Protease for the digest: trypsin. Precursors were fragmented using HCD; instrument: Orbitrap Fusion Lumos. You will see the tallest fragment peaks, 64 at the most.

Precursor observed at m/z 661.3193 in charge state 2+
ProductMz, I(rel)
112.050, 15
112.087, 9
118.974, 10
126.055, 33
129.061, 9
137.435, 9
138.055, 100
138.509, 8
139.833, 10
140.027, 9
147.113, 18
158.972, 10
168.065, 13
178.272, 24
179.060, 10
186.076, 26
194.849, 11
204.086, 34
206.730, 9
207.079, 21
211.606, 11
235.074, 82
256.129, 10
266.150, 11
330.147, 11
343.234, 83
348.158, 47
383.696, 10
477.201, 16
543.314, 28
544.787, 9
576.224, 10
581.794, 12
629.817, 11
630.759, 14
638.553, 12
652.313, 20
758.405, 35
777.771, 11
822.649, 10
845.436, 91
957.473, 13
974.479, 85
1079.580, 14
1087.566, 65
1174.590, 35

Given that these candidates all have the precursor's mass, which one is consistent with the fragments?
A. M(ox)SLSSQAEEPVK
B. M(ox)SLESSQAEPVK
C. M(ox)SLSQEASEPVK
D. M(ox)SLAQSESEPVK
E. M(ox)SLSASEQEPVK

Answer B: M(ox)SLESSQAEPVK.

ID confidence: very high, 99%
Matched peaks:
845.436  y8+
974.479  y9+
343.234  y3+
235.074  b2+
1087.566  y10+
348.158  b3+
758.405  y7+
1174.590  y11+
543.314  y5+
207.079  a2+
652.313  parent-H2O++
147.113  y1+
477.201  b4+
330.147  b3-H2O+